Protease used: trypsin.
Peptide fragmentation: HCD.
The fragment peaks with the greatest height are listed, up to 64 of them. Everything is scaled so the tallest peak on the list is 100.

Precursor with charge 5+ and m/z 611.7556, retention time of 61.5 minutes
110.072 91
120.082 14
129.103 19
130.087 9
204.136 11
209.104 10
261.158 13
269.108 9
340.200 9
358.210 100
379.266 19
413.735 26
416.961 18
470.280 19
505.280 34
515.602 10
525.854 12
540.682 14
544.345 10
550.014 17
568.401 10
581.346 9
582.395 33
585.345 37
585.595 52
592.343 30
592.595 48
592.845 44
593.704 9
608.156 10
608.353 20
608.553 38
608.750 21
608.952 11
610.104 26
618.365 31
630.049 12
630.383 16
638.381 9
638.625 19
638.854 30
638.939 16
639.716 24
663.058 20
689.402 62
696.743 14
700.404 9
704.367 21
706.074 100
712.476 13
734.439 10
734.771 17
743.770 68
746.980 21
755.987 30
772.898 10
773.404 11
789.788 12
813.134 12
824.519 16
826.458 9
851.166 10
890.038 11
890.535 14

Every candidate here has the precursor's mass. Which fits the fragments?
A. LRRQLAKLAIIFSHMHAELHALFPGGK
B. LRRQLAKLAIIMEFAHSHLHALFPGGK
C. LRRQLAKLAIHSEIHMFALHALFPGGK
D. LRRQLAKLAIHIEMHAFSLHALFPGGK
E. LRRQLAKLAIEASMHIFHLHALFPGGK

A

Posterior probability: 0.99
Peak annotations:
b18^3 706.074
y4 358.210
imm(H) 110.072
b19^3 743.770
y7 689.402
precursor-NH3^5 iso1 608.553
y5 505.280
b10^2 582.395
y6 618.365
b13^2 755.987
y12^2 638.854
y8^2 413.735
precursor-NH3^5 iso2 608.750
b13-H2O^2 746.980
y13^2 704.367
b17^3 663.058
precursor-NH3^5 608.353
y9^2 470.280
y1-H2O 129.103
b14^3 550.014
b14^2 824.519
b11^2 638.939
b15^2 iso1 890.535
imm(F) 120.082
y3 261.158
b12^2 712.476
b21^3 813.134
b9^2 525.854
y2 204.136
precursor-NH3^5 iso3 608.952
b15^2 890.038
y14^2 iso1 773.404
y14^3 515.602
precursor-H2O^5 608.156
internal-HA 209.104
y14^2 772.898
y4-H2O 340.200
internal-HM 269.108
y8 826.458
y1-NH3 130.087